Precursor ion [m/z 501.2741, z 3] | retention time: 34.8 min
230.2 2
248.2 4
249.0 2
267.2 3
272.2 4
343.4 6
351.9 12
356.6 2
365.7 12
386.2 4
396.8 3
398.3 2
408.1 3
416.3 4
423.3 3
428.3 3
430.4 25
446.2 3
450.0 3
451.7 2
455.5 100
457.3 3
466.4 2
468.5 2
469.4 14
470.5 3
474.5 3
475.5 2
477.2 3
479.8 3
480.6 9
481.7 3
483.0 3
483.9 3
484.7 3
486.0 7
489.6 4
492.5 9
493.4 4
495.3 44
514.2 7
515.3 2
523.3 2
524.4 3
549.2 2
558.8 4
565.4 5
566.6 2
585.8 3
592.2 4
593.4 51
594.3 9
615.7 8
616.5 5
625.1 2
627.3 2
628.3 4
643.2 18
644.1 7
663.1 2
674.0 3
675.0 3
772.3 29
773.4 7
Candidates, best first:
1. [TMT6plex]-LLHHEEQNPR, probability 99%
Molecular formula: C62[13C]4H105N20[15N]O19
Calculated mass: 1500.8000 Da
Error: +0.3 ppm
Intensity explained: 56%
Backbone bonds with an ion: 6 of 9
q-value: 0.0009
Protein: Proteasome-associated protein ECM29 (PAPYR_4887, A0ABQ8UJV9)
Location: 1916-1925
Protein's organism: Paratrimastix pyriformis
Residues the ladder does not order: L1-H3, P9-R10
Interpreted peaks: y2 at 272.2 | b4^2+ at 365.7 | y3 at 386.2 | a2 at 428.3 | b5^2+ at 430.4 | y7^2+ at 455.5 | y4 at 514.2 | y4 M+1 at 515.3 | b7^2+ at 558.8 | a3 at 565.4 | b3 at 593.4 | b3 M+1 at 594.3 | y5 at 643.2 | y5 M+1 at 644.1 | y6 at 772.3 | y6 M+1 at 773.4

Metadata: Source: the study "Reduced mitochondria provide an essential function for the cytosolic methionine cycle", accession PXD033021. The origin of the sample is Paratrimastix pyriformis. Recorded for this sample: material: cells; tmt channels: differential centrifugation subcellular fractions (LOPIT). Cleaved with trypsin. Instrument and fragmentation method: Orbitrap Fusion, CID. Fragment m/z values are accurate only to about 0.5.